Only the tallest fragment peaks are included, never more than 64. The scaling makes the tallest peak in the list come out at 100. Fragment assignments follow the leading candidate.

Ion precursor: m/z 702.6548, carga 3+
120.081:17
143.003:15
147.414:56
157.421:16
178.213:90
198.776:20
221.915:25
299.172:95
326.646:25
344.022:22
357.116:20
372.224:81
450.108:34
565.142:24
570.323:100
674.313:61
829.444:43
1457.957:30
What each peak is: 299.172: b3, 372.224: y3, 450.108: int(C[Carbamidomethyl]C[Carbamidomethyl]E), 565.142: int(C[Carbamidomethyl]C[Carbamidomethyl]ED), 570.323: y5, 829.444: y8
Matches:
1) NALLC[Carbamidomethyl]C[Carbamidomethyl]EDTAETSAPTPQK 60%
Measured neutral mass: 2104.943 Da

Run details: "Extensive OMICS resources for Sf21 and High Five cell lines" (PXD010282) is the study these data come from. Species listed for the study: Spodoptera frugiperda and Trichoplusia ni. Recorded for this sample: strain: High Five; material: cells; extract: tryptic peptides, high pH reversed-phase prefractionated; method: MaxQuant Andromeda peak list, HCD FTMS. Digestion was done with trypsin. Fragment peaks have been charge-reduced to 1+ wherever their charge could be determined.